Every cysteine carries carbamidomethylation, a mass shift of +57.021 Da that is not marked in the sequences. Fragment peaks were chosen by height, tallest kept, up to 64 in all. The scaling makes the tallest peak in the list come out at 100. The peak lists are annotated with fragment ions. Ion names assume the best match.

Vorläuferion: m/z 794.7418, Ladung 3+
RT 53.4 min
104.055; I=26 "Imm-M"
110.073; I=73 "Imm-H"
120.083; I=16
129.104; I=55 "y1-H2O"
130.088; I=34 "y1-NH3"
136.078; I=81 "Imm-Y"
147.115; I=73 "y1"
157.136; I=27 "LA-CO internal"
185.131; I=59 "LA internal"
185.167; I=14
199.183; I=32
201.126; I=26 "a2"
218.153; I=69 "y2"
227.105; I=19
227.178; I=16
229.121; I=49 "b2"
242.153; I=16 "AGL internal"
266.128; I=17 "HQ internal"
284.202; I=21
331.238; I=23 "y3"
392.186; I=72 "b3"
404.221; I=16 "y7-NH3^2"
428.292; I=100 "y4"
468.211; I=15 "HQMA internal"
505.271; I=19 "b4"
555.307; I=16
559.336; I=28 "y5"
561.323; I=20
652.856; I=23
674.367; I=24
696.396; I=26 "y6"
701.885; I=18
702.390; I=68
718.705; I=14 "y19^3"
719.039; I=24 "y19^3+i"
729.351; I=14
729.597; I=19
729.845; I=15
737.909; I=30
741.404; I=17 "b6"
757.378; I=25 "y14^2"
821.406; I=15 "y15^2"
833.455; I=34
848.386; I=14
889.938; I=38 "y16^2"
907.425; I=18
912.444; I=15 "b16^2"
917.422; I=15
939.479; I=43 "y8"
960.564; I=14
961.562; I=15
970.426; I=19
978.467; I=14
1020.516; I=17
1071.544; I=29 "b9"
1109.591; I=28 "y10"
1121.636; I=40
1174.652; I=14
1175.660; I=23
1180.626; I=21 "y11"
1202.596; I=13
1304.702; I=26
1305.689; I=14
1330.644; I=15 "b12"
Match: IDYIVHQMAMAGLDQHMPLAK, confident, 99%
Mods: none | Chemical formula: C105H168N28O29S3 | Precursor mass error: +14.3 ppm | Share of listed intensity explained: 65% | Backbone bonds with an ion: 17 of 20 | Protein match: Aldehyde-alcohol dehydrogenase (adhE, A0AAW9JXB7) | Location: 44-64 | Residues the ladder does not order: I1-D2, M8-A9, D14-Q15

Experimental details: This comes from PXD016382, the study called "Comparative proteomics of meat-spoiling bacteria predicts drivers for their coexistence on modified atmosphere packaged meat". The proteins were cleaved with trypsin. Peptides were fragmented with HCD and the spectra were recorded on Q Exactive HF-X.